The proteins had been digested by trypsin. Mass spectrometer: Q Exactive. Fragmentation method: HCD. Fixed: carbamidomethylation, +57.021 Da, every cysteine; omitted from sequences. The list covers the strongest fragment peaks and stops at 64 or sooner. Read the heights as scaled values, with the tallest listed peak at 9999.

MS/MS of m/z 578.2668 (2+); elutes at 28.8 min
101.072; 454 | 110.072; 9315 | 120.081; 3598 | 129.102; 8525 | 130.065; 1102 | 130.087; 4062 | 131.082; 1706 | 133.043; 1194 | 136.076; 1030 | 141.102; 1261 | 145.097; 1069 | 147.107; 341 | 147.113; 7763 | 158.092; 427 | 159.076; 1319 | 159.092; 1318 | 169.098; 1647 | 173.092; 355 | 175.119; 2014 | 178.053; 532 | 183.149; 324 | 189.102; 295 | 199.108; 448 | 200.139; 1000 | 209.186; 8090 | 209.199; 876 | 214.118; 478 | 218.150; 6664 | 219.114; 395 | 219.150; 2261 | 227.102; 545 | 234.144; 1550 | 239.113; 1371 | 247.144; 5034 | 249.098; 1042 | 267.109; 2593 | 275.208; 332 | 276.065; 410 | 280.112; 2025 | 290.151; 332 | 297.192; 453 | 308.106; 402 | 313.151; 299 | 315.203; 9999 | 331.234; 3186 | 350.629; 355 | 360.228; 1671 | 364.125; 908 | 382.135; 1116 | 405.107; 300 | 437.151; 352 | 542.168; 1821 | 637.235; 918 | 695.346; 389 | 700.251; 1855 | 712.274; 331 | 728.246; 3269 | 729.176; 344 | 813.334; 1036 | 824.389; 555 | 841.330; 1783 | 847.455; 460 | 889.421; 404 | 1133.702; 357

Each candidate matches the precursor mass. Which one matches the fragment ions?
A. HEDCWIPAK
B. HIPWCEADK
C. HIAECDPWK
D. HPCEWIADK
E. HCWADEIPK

The answer is HEDCWIPAK, option A. Totals of matched b and y ions: 9 for A, 1 for B, 1 for C, 1 for D and 1 for E.

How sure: 99%
Fragment ions:
* 147.113 = y1
* 218.150 = y2
* 315.203 = y3
* 889.421 = y7
* 267.109 = b2
* 382.135 = b3
* 542.168 = b4
* 728.246 = b5
* 841.330 = b6
* 129.102 = y1-H2O
* 130.087 = y1-NH3
* 200.139 = y2-H2O
* 297.192 = y3-H2O
* 249.098 = b2-H2O
* 364.125 = b3-H2O
* 239.113 = a2
* 700.251 = a5
* 813.334 = a6
* 141.102 = int PA-CO
* 169.098 = int PA
* 276.065 = int DC
* 405.107 = int EDC
* 110.072 = immonium H
* 133.043 = immonium C(cam)
* 159.092 = immonium W